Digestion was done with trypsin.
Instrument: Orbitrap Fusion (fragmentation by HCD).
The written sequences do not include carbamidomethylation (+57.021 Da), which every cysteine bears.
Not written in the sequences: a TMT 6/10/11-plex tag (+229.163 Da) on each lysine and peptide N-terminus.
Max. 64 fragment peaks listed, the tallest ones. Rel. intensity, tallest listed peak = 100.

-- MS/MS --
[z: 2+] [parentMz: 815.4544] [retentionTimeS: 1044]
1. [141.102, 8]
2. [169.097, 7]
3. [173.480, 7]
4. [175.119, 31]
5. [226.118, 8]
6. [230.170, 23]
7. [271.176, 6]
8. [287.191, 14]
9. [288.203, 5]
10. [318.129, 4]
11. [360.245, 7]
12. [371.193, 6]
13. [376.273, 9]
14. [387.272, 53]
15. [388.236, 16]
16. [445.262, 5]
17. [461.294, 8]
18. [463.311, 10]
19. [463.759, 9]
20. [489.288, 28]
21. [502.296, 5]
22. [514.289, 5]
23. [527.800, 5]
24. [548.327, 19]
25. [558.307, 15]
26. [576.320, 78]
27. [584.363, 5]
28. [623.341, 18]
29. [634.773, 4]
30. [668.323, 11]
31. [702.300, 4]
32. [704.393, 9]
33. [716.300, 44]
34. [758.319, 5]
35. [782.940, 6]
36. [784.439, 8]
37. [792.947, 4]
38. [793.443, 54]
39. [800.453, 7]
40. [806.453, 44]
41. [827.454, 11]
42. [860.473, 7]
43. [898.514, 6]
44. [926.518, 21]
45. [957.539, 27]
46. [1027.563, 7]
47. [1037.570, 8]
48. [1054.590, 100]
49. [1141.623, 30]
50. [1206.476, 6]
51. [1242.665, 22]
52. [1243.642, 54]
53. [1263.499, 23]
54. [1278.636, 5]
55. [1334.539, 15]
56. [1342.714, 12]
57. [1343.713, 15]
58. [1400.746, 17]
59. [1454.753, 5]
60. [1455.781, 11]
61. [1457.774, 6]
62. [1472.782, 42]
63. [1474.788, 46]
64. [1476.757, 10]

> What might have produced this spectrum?
GTTSPPGVTTDVIR - 0.99

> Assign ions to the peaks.
y1 175.12; y2 288.20; y3 387.27; y4 502.30; y6 704.39; y8 860.47; y9 957.54; y10 1054.59; y10^2 527.80; y11 1141.62; y12 1242.67; y13 1343.71; b1 287.19; b2 388.24; b3 489.29; b4 576.32; b7 827.45; b8 926.52; b9 1027.56; b11 1243.64; b12 1342.71; b13 1455.78; y2-NH3 271.18; y10-NH3 1037.57; b4-H2O 558.31; a2 360.25; a3 461.29; a4 548.33; precursor-H2O^2 806.45; TTD internal 318.13; whole tag 230.17

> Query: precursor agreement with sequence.
Expected m/z 815.4541; deviation +0.4 ppm.

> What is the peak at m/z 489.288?
m/z 489.288, ion b3, the first 3 residues (GTT), charge 1+.

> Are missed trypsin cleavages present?
None present.